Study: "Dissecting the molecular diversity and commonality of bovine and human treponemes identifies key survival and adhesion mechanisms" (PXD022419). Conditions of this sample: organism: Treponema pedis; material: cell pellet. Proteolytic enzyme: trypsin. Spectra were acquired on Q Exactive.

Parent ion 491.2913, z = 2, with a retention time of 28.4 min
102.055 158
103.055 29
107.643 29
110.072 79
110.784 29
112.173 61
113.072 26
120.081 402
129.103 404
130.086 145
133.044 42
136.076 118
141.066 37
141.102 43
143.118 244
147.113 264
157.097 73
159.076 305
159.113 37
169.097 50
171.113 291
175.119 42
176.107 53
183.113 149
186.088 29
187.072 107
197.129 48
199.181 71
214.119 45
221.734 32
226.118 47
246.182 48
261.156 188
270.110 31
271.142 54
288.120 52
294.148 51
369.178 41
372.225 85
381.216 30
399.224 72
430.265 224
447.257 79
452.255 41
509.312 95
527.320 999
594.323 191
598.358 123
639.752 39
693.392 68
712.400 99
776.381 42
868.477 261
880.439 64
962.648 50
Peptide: IGVNAPPSVK
Confidence: 0.99
Modifications: none; Elemental formula: C44H76N12O13; Precursor error: +2.6 ppm; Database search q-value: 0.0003; Measured neutral mass: 980.568 Da
What each peak is:
527.320: y5
129.103: y1-H2O
171.113: b2
147.113: y1
143.118: a2
430.265: y4
130.086: y1-NH3
598.358: y6
712.400: y7
509.312: y5-H2O
157.097: GV internal
271.142: GVN internal
169.097: AP internal
246.182: y2
214.119: VN internal
141.102: AP-CO internal
381.216: PPSV internal
186.088: NA internal
Likely also present: TGEVFNSVK, 2+, precursor 490.76. Ions: b2 159.076, b3 288.120, y4 447.257, y5 594.323, y6 693.392